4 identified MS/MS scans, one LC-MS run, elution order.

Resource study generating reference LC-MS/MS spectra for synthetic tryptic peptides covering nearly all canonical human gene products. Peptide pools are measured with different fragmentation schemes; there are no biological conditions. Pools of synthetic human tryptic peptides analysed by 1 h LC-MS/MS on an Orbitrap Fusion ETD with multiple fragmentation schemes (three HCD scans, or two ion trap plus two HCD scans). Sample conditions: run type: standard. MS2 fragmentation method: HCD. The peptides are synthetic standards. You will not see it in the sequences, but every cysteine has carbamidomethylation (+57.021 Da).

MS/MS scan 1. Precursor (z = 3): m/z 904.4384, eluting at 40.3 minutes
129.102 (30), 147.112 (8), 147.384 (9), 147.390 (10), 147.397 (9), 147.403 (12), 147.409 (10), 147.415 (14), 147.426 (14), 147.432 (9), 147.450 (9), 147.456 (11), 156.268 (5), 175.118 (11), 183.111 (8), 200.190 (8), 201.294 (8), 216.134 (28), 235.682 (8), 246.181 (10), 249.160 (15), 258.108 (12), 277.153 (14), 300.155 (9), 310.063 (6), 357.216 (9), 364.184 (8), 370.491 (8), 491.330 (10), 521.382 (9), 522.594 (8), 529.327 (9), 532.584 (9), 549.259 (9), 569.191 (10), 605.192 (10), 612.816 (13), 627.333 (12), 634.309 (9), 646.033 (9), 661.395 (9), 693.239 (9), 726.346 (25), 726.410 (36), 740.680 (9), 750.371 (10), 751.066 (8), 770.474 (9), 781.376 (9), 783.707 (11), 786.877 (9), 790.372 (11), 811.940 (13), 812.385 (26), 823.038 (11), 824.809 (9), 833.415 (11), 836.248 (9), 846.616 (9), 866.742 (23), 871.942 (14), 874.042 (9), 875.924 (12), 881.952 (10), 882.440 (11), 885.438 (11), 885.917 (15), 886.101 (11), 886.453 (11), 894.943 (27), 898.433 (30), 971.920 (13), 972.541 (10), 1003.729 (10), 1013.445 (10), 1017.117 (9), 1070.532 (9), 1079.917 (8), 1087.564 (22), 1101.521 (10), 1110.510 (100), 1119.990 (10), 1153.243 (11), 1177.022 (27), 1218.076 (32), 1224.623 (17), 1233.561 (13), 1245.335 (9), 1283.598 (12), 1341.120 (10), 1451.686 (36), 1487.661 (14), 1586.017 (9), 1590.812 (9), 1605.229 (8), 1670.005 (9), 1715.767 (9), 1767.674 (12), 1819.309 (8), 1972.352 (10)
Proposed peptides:
1. IYSKPCNYWFQHDDSPSLNIVK (prob. 0.99)
Cleavages seen: 13 of 21
Ion assignments:
mz,ion
129.10,y1-H2O
147.11,y1
246.18,y2
249.16,a2
277.15,b2
364.18,b3
612.82,y11++
750.37,y13++
770.47,y7
812.39,y20+++
866.74,y21+++
898.43,precursor-H2O+++
972.54,y9
1070.53,y10-NH3
1087.56,y10
1101.52,y18-H2O++
1110.51,y18++
1119.99,b18++
1177.02,b19++
1218.08,y20++
1224.62,y11
1233.56,b20++
1487.66,b11

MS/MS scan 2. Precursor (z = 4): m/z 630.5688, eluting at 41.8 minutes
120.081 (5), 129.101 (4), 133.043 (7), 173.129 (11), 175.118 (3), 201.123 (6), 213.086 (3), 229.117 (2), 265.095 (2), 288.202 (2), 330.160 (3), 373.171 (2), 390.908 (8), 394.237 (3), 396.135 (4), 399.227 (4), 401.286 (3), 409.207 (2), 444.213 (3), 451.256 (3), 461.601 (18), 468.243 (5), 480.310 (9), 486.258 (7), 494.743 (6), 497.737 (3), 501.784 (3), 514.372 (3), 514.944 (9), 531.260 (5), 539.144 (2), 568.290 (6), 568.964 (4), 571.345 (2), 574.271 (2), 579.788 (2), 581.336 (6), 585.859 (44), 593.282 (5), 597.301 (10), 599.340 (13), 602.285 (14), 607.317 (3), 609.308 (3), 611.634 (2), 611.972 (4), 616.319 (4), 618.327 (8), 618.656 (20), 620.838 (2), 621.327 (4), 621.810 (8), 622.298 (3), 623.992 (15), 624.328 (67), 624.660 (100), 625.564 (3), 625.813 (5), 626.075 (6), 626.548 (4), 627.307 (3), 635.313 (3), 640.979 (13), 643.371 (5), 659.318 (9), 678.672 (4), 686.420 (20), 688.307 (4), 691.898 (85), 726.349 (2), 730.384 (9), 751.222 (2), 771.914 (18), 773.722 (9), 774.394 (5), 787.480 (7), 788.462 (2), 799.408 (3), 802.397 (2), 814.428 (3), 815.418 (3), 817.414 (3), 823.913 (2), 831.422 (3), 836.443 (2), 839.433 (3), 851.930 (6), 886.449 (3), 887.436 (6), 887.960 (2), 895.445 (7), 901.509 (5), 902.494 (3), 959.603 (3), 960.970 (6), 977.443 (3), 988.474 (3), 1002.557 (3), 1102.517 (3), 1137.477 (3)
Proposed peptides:
1. SLGDLIMSCCPDPNPPIHKIVR (prob. 0.99)
Cleavages seen: 12 of 21
Ion assignments:
mz,ion
133.04,Imm-C(cam)
173.13,a2
175.12,y1
201.12,b2
213.09,PD internal
229.12,DL internal
373.17,b4
390.91,y10+++
399.23,LGDL internal
461.60,y12+++
468.24,b5-H2O
480.31,y8++
486.26,b5
514.94,y13+++
539.14,MSCC internal
568.29,y14+++
571.35,a6
581.34,b6-H2O
585.86,y10++
597.30,y15+++
599.34,b6
626.08,precursor-H2O++++
640.98,y16+++
643.37,y11++
678.67,y17+++
691.90,y12++
730.38,b7
771.91,y13++
773.72,y20+++
799.41,b8-H2O
817.41,b8
851.93,y14++
886.45,y15-H2O++
895.45,y15++
959.60,y8
960.97,y16++
977.44,b9
1137.48,b10

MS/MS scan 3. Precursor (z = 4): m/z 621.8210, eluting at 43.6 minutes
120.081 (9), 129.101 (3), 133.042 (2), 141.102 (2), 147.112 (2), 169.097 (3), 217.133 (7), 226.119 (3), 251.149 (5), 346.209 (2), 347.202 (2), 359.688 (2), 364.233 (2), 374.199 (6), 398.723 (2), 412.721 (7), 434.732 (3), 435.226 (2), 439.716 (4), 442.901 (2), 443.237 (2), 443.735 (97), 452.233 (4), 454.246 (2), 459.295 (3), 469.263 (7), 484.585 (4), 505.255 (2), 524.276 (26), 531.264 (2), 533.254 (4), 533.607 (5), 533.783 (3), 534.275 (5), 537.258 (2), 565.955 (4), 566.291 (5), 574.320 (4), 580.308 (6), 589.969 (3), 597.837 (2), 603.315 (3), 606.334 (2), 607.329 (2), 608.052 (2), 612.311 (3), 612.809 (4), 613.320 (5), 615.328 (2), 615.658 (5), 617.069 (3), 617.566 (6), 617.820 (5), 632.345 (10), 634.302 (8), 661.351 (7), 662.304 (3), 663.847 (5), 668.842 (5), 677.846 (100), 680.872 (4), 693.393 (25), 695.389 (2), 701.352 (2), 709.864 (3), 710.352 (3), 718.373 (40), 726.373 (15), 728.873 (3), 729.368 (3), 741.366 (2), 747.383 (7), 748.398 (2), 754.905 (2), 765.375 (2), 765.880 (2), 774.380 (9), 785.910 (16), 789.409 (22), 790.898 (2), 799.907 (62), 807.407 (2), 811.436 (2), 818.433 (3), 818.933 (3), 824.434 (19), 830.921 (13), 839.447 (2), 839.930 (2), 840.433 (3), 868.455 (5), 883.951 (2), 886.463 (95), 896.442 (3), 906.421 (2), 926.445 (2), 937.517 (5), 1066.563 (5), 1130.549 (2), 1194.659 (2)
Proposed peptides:
1. IHLSELMLEKCPFPAGSDLAQK (prob. 0.99)
Cleavages seen: 18 of 21
Ion assignments:
mz,ion
120.08,Imm-F
129.10,y1-H2O
133.04,Imm-C(cam)
141.10,PA-CO internal
147.11,y1
169.10,PA internal
217.13,b4-H2O++
226.12,PAG internal
251.15,b2
346.21,y3
347.20,b6++
359.69,y7++
364.23,b3
412.72,b7++
434.73,y9-H2O++
435.23,y9-NH3++
443.74,y9++
452.23,b11+++
459.30,y4
469.26,b8++
484.59,b12+++
533.25,KCPF internal
533.61,b13+++
533.78,b9++
565.96,b14+++
566.29,b14+++ isotope
574.32,y5
580.31,b5
617.57,precursor-NH3++++
617.82,precursor-NH3++++ isotope
661.35,y6
668.84,b11-H2O++
677.85,b11++
693.39,b6
701.35,y7-NH3
709.86,y13++
718.37,y7
726.37,b12++
765.38,y14-H2O++
765.88,y14-H2O++ isotope
774.38,y14++
789.41,y8
790.90,b13-H2O++
799.91,b13++
824.43,b7
830.92,y15++
868.46,y9-H2O
883.95,b15++
886.46,y9
896.44,y16++
937.52,b8
1066.56,b9
1194.66,b10

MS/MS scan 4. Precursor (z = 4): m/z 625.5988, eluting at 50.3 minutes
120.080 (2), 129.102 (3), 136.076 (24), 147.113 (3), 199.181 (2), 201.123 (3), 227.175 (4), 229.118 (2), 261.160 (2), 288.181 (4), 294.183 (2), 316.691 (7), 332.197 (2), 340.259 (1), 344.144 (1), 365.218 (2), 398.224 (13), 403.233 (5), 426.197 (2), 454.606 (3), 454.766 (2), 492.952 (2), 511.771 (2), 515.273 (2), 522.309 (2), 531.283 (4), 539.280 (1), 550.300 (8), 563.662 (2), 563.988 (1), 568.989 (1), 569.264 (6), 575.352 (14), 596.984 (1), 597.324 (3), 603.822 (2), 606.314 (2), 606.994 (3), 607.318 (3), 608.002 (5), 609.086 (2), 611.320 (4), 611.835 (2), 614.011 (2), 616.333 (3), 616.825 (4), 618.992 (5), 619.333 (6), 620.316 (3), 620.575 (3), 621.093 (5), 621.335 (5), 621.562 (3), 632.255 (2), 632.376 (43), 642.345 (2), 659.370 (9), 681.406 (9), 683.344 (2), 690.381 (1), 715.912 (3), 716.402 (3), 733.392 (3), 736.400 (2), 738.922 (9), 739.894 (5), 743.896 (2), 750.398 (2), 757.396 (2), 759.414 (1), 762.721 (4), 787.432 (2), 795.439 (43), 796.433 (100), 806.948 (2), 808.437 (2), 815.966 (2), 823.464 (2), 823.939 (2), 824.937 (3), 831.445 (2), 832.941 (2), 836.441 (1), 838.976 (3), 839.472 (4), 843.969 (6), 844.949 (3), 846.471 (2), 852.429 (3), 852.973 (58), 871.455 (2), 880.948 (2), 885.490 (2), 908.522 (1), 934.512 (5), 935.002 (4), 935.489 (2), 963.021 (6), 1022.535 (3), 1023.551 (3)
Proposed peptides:
1. LLLKKPDEPDVLDDLYGPIAFK (prob. 0.99)
Cleavages seen: 12 of 21
Ion assignments:
mz,ion
120.08,Imm-F
129.10,y1-H2O
136.08,Imm-Y
147.11,y1
199.18,a2
201.12,LD-CO internal
227.18,b2
229.12,LD internal
288.18,y5++
294.18,y2
316.69,y6++
332.20,IAF internal
340.26,b3
344.14,LDD internal
365.22,y3
398.22,y7++
454.61,b12+++
454.77,y8++
492.95,b13+++
568.99,b15+++
575.35,y5
597.32,y21++++
621.09,precursor-H2O++++
621.34,precursor-NH3++++
632.38,y6
642.35,b17+++
681.41,b12++
738.92,b13++
787.43,b14-H2O++
795.44,y7
796.43,b14++
843.97,b15-H2O++
852.97,b15++
908.52,y8
934.51,b16++
963.02,b17++
1023.55,y9